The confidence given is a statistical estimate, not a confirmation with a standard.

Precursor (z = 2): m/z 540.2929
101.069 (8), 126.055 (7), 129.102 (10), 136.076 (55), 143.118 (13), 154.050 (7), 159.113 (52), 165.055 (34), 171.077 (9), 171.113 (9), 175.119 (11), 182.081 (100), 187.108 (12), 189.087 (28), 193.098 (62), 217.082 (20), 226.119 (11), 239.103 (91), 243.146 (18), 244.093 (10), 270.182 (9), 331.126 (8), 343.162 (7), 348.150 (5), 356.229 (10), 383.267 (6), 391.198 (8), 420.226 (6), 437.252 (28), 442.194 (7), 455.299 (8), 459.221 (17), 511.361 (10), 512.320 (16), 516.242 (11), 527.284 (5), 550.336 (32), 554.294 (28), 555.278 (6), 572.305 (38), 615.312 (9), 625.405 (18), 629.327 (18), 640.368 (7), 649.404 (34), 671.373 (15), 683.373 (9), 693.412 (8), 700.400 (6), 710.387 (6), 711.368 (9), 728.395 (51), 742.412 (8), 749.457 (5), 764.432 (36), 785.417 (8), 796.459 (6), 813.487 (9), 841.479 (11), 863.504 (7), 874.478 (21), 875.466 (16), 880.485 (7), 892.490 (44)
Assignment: SENKIVGIGY
Reliability: 99%
PTMs: none | Elemental formula: C48H78N12O16 | Theoretical neutral mass: 1078.5659 Da | Precursor mass error: +5.0 ppm | Matched intensity: 51% | Bonds covered: 8 of 9 | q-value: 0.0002 | Protein's organism: Homo sapiens | Neutral mass: 1078.571 Da | Stretches of unproven order: S1-E2
Fragment assignments:
- 136.076: Y immonium
- 143.118: int(GI-CO)
- 171.113: int(GI)
- 182.081: y1
- 189.087: a2
- 217.082: b2
- 239.103: y2
- 243.146: int(NK)
- 244.093: int(EN)
- 270.182: int(IVG)
- 331.126: b3
- 356.229: int(NKI)
- 383.267: int(IVGI)
- 391.198: y4-H2O
- 442.194: b4-NH3
- 455.299: int(NKIV)
- 459.221: b4
- 554.294: b5-H2O
- 555.278: b5-NH3
- 572.305: b5
- 671.373: b6
- 700.400: a7
- 710.387: b7-H2O
- 711.368: b7-NH3
- 728.395: b7
- 749.457: y7
- 813.487: a8
- 841.479: b8
- 863.504: y8
- 880.485: b9-H2O

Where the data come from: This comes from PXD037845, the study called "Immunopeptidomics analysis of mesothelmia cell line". The sample under study is from Homo sapiens. HLA class I immunopeptidome of a patient-derived epithelioid mesothelioma cell line, explored to find candidate tumor antigens (cancer testis antigens, endogenous retrovirus-derived and modified peptides) for vaccines. HLA-I peptides were immunoprecipitated from one cell line and fractionated into 10 pooled RP-HPLC fractions, each analysed by LC-MS/MS. The workflow contained no protease digestion step. These spectra were measured on Orbitrap Fusion.